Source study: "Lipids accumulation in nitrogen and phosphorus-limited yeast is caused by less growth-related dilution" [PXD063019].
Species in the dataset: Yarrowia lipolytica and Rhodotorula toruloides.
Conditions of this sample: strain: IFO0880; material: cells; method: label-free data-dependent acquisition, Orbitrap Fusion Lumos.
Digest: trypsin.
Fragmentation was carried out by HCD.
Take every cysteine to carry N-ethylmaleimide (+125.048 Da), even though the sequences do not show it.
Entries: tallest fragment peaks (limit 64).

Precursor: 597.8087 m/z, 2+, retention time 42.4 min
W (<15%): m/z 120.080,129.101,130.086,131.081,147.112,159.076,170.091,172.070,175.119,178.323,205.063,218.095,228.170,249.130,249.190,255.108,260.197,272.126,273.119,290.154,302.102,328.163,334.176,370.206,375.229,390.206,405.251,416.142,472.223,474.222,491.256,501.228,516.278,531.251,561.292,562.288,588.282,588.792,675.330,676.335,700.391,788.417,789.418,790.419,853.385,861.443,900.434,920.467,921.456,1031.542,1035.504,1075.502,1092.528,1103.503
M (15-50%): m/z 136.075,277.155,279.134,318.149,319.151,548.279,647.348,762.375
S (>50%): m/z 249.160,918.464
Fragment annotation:
  175.119 y1
  390.206 y4
  491.256 y5
  762.375 y8
  861.443 y9
  918.464 y10
  1031.542 y11
  516.278 y11 2+
  277.155 b2
  334.176 b3
  531.251 y6-NH3
  249.160 a2
  131.081 int GT-CO
  159.076 int GT
  272.126 int GVD
  136.075 imm. Y
Proposed peptide: YIGVDVGTGSAR
Posterior probability: 0.99
Monoisotopic mass: 1193.6041 Da | Intensity explained: 49% | Cleavages seen: 7 of 11 | Measured neutral mass: 1193.603 Da